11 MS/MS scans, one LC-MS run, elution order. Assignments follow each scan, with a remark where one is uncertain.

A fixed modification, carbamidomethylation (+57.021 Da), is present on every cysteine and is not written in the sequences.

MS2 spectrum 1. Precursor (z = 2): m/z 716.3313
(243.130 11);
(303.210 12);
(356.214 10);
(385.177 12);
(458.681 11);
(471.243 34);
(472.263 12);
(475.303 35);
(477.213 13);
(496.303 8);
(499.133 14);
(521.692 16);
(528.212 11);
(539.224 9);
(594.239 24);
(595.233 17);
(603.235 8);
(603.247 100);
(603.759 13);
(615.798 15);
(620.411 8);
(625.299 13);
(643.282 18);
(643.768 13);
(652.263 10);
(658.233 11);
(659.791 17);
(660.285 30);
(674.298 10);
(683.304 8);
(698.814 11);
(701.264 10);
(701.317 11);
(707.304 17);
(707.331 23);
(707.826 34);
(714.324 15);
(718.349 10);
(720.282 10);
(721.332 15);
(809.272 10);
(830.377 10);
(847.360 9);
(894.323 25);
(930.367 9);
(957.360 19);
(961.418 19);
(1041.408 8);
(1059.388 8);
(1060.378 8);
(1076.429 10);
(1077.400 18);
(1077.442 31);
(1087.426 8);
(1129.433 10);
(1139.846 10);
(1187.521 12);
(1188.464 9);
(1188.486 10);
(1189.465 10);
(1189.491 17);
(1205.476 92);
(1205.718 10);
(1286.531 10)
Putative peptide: ELLDTELDLY(ph)K
Reliability: favoured
Also possible: none
Fragment annotation: y7 961.418; b2 +EL 243.130; b3 +L 356.214; b4 +D 471.243; y5-NH3 714.324; prec-H2O^2 707.331; prec-NH3^2 707.826

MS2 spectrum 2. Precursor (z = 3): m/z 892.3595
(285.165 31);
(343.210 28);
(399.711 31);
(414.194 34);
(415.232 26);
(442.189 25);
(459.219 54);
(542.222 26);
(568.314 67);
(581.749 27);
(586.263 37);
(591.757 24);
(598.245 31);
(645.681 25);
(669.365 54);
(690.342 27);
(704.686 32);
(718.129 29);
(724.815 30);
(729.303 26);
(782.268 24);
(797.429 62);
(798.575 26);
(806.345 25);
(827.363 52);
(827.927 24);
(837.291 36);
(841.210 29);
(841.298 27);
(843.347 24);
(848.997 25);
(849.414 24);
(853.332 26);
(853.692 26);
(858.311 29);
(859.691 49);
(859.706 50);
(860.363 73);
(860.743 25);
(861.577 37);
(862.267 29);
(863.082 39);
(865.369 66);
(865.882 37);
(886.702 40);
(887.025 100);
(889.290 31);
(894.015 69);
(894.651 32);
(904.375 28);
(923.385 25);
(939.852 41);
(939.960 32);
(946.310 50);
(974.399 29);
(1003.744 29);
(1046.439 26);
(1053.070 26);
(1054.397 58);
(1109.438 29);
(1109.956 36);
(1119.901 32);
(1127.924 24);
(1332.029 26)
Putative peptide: SASNVPS(ph)GKS(ph)TDEEEEAQTPQAPR
Reliability: outside chance
Also possible: SASNVPS(ph)GKST(ph)DEEEEAQTPQAPR - outside chance; SASNVPSGKS(ph)T(ph)DEEEEAQTPQAPR - outside chance; S(ph)ASNVPS(ph)GKSTDEEEEAQTPQAPR - outside chance
The fragments leave the site open.
Fragment annotation, taking the likeliest candidate: y3 +APR 343.210; y5 +PQ 568.314; y6 +T 669.365; y7 +Q 797.429; b5 459.219; b17^2 939.852; b19^2 +QT 1054.397; b5-NH3 442.189; prec-H3PO4^3 859.706; prec-NH3^3 886.702

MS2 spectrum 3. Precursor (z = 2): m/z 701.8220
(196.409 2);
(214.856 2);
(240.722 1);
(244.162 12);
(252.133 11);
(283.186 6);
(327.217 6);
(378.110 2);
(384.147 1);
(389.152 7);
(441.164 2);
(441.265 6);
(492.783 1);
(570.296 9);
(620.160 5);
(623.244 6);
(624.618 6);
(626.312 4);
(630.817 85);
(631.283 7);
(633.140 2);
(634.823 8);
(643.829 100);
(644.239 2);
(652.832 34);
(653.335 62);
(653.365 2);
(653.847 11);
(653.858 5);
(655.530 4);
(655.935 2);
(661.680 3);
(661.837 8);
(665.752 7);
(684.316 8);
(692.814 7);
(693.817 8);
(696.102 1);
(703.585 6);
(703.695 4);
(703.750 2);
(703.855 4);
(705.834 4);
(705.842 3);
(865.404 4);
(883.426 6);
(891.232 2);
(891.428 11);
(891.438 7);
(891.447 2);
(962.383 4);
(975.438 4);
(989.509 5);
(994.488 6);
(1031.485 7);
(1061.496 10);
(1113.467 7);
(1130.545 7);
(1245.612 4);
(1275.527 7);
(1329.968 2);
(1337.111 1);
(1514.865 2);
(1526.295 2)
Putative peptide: RGLNSSFETS(ph)PK
Reliability: favoured
Also possible: RGLNSSFET(ph)SPK - outside chance
The fragments leave the site open.
Protein: Serine/threonine-protein kinase VRK3 (VRK3, Q8IV63)
Fragment annotation, taking the likeliest candidate: y2 +PK 244.162; y8 962.383; b3 +RGL 327.217; b4 +N 441.265; b8 891.428; y5-H2O 623.244; b9-NH3 975.438; b10-H3PO4 1061.496; prec-H3PO4^2 652.832; prec-H2O^2 692.814

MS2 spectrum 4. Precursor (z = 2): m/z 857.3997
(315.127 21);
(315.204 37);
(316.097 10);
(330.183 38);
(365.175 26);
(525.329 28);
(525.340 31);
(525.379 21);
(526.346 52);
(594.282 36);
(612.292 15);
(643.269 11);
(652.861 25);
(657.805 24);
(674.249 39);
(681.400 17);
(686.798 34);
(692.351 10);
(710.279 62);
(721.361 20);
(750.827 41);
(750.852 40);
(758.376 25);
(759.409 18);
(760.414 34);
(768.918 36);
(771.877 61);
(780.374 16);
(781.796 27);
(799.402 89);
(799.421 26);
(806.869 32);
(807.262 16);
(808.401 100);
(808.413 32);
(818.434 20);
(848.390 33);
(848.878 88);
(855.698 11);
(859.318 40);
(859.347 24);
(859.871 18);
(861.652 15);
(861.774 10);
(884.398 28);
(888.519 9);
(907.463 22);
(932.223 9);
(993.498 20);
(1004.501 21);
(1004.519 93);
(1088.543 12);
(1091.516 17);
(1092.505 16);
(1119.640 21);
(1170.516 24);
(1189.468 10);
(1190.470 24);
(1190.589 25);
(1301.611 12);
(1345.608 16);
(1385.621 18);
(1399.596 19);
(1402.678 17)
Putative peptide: TLNAET(ph)PKSS(ph)PLPAK
Reliability: favoured
Also possible: TLNAET(ph)PKS(ph)SPLPAK - outside chance; T(ph)LNAETPKSS(ph)PLPAK - outside chance
The fragments leave the site open.
Protein: 7SK snRNA methylphosphate capping enzyme (MEPCE, Q7L2J0)
Fragment annotation, taking the likeliest candidate: y3 +PAK 315.204; y5 +PL 525.340; y6 +S(ph) 692.351; y8 +KS 907.463; y9 +P 1004.519; y12 +AET(ph) 1385.621; y14^2 +LN 806.869; b6 710.279; b10 1189.468; b12 +PL 1399.596; y7-H3PO4 681.400; b6-H3PO4 612.292; b12-H3PO4 1301.611; prec-H3PO4^2 808.413; prec-H2O^2 848.390; prec-NH3^2 848.878

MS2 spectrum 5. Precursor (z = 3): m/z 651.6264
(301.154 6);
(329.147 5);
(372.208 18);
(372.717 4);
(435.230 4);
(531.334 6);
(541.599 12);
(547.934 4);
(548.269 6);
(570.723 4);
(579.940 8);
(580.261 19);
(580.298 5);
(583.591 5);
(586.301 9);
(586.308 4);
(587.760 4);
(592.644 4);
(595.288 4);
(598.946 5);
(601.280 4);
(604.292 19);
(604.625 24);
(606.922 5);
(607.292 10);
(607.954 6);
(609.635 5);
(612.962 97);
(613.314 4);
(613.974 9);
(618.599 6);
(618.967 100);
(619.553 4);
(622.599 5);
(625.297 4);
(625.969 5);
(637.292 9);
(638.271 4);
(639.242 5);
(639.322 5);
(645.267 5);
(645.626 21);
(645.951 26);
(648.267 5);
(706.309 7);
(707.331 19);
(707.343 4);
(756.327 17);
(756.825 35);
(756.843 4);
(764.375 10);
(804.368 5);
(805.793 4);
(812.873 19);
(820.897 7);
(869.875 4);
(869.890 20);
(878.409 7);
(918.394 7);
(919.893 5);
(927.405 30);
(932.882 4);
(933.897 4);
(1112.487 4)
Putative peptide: VDNLTY(ph)RTS(ph)PDSLRR
Reliability: favoured
Also possible: VDNLTYRT(ph)S(ph)PDSLRR - outside chance; VDNLTY(ph)RT(ph)SPDSLRR - outside chance; VDNLT(ph)YRTS(ph)PDSLRR - outside chance
The fragments leave the site open.
Protein: Serine/arginine-rich splicing factor 8 (SRSF8, Q9BRL6)
Fragment annotation, taking the likeliest candidate: y4 531.334; y11^2 756.327; y12^2 +L 812.873; y13^2 +N 869.890; y13^3 580.261; y14^2 +D 927.405; b3 +VDN 329.147; y11-H3PO4^2 707.331; y13-H3PO4^2 820.897; y14-H3PO4^2 878.409; y14-H2O^2 918.394; b9-H3PO4 1112.487; a3 301.154; prec-H3PO4^3 618.967; prec-H2O^3 645.626; prec-NH3^3 645.951

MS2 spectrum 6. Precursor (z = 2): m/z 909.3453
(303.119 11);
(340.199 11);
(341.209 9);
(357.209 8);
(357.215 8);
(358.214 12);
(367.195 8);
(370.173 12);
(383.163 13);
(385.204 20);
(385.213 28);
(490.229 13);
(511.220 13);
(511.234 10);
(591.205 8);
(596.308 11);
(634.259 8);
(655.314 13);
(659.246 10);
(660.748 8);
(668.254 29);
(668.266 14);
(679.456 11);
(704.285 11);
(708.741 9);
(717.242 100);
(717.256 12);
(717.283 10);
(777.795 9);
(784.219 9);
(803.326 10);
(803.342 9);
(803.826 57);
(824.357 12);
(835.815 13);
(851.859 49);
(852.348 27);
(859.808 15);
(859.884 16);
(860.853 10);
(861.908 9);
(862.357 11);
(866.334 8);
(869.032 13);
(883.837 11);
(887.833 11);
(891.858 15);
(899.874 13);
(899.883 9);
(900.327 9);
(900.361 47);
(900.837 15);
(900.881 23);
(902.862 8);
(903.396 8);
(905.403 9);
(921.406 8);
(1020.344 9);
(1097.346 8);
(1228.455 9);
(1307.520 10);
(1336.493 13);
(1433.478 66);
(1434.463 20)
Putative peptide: VDGIPNDS(ph)SDSEMEDK
Reliability: outside chance
Also possible: VDGIPNDSS(ph)DSEMEDK - outside chance; VDGIPNDSSDS(ph)EMEDK - outside chance
The fragments leave the site open.
Fragment annotation, taking the likeliest candidate: y12 1433.478; y12^2 717.242; y15^2 +DGI 859.808; b4 385.204; b6 +PN 596.308; y12-H3PO4^2 668.254; b4-H2O 367.195; a4 357.215; prec-NH3^2 900.837

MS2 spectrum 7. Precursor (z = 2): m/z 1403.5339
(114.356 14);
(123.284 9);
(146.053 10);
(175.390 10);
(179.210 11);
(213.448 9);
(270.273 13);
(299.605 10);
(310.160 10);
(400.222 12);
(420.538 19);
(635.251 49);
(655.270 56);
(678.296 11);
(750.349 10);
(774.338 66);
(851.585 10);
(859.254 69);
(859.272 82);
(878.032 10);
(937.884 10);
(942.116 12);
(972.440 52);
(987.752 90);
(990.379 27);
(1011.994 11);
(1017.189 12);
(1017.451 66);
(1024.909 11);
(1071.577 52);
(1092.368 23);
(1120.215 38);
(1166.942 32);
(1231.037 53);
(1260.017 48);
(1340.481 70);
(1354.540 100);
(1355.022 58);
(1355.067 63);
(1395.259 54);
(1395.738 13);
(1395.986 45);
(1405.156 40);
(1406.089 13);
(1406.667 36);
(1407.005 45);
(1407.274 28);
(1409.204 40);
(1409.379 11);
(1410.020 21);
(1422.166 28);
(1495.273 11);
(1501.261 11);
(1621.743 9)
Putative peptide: TEDESLVENNDNIDETEGS(ph)EEDDK
Reliability: uncertain
Also possible: none
Fragment annotation: y5 635.251; y7 +GS(ph) 859.272; b7 774.338; b9 +EN 1017.451; prec-H3PO4^2 1354.540

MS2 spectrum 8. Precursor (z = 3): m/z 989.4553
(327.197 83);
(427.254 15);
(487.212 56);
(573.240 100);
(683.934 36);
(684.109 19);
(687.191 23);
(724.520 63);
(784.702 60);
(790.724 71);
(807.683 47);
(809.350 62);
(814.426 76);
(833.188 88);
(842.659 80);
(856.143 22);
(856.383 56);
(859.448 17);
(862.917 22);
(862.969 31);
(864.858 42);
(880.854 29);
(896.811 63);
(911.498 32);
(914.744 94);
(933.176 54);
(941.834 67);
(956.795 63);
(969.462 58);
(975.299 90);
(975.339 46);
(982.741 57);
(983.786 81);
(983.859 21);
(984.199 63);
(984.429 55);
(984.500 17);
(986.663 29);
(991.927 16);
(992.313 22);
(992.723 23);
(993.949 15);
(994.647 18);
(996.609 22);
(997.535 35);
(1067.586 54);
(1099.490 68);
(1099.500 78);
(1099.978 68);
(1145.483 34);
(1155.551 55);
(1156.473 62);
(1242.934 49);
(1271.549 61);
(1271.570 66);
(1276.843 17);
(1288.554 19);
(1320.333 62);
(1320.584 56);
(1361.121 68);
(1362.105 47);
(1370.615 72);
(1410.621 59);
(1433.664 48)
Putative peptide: NIVVDDITEQKPEPQDDGKS(ph)TESDVK
Reliability: outside chance
Also possible: NIVVDDITEQKPEPQDDGKSTES(ph)DVK - outside chance; NIVVDDITEQKPEPQDDGKST(ph)ESDVK - outside chance
The fragments leave the site open.
Fragment annotation, taking the likeliest candidate: y8^2 487.212; y10 +DG 1145.483; y10^2 573.240; y17^2 984.429; y19^2 +TE 1099.490; y23^2 1320.584; b3 +NIV 327.197; b25^2 1410.621; y23-H3PO4^2 1271.570; y24-H2O^2 1361.121; prec-H3PO4^3 956.795; prec-NH3^3 983.786; internal-IVVD 427.254

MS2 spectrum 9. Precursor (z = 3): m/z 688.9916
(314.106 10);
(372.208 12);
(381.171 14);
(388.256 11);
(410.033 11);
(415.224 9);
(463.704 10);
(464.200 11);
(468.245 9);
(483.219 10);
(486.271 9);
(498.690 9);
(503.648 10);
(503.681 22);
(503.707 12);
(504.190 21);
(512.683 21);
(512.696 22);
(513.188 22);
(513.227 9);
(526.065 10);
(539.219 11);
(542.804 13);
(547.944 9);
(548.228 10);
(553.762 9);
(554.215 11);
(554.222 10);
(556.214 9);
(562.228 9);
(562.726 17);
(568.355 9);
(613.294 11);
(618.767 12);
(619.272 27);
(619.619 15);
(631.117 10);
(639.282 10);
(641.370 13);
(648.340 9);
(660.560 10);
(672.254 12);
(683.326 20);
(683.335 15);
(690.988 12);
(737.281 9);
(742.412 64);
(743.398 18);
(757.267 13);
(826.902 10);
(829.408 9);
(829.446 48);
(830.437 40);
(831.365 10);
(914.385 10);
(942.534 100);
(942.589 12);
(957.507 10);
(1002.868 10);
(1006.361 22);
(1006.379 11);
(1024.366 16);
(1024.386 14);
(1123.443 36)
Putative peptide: RAS(ph)PNSDDTVLSPQELQK
Reliability: uncertain
Also possible: RASPNS(ph)DDTVLSPQELQK - uncertain
The fragments leave the site open.
Protein: Armadillo repeat-containing X-linked protein 3 (ARMCX3, Q9UH62)
Fragment annotation, taking the likeliest candidate: y3 +LQK 388.256; y6 +PQE 742.412; y7 +S 829.446; y7^2 415.224; y8 +L 942.534; b9 1024.366; b9^2 512.696; b10 +V 1123.443; b10^2 562.228; b11^2 +L 618.767; y15-H2O^2 826.902; b9-H2O 1006.361; b9-H3PO4^2 463.704; b9-H2O^2 503.681; b10-H3PO4^2 513.227; b12-H3PO4^2 613.294; prec-NH3^3 683.326; internal-PQEL 468.245

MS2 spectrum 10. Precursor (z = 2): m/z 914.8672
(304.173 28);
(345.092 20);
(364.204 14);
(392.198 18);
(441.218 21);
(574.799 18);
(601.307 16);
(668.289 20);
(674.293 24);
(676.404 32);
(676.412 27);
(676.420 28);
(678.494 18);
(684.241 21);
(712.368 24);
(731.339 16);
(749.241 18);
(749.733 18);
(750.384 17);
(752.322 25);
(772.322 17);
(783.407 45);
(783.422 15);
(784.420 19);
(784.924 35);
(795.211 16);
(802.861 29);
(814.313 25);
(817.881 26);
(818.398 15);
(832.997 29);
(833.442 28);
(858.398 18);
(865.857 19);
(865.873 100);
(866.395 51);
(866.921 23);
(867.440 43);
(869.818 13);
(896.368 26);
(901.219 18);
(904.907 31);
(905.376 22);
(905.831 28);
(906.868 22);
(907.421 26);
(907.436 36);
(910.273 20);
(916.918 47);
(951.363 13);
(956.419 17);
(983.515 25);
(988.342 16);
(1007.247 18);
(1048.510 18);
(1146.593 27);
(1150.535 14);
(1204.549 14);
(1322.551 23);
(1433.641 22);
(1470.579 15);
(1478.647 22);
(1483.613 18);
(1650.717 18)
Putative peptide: GS(ph)QSY(ph)YTVAHAISER
Reliability: uncertain
Also possible: GSQS(ph)Y(ph)YTVAHAISER - outside chance; GS(ph)QS(ph)YYTVAHAISER - outside chance; GS(ph)QSYY(ph)TVAHAISER - outside chance
The fragments leave the site open.
Protein: SWI/SNF-related matrix-associated actin-dependent regulator of chromatin subfamily A member 2 (SMARCA2, P51531)
Fragment annotation, taking the likeliest candidate: y6 712.368; y7 +A 783.407; y9 +TV 983.515; y10 +Y 1146.593; y13^2 +QSY(ph) 802.861; prec-H3PO4^2 865.873

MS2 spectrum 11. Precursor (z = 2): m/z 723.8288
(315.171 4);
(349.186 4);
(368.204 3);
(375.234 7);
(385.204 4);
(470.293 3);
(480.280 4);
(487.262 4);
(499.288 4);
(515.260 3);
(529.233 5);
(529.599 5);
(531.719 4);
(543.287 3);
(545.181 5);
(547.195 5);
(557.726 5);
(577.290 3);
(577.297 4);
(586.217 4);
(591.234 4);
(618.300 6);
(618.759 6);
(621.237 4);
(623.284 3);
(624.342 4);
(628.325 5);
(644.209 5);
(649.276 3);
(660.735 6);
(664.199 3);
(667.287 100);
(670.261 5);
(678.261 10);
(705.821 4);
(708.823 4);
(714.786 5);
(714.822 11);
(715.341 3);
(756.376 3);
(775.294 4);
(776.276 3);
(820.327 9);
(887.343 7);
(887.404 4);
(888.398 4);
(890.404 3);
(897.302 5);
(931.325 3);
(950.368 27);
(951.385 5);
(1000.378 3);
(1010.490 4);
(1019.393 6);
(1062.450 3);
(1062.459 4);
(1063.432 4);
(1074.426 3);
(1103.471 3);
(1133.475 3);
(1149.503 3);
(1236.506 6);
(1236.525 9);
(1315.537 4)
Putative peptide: LPSSIEY(ph)SDLSR
Reliability: probable
Also possible: LPSSIEYS(ph)DLSR - outside chance
The fragments leave the site open.
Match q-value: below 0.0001
Protein: Ubiquitin-protein ligase E3C (UBE3C, Q15386)
Fragment annotation, taking the likeliest candidate: y3 +LSR 375.234; y5 +SD 577.297; y6 +Y(ph) 820.327; y8 +IE 1062.450; y8^2 531.719; y9 +S 1149.503; y10 +S 1236.506; y10^2 618.759; y11^2 +P 667.287; b4 385.204; y11-H2O 1315.537; b5-H2O 480.280; prec-H2O^2 714.822

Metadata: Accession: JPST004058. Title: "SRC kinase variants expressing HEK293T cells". The biological material was derived from Homo sapiens. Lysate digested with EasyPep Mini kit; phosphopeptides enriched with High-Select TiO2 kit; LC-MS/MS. Experimental condition: strain: HEK293T; material: cell lysate; extract: TiO2 phosphopeptide enrichment. Peptides were produced with trypsin as the protease.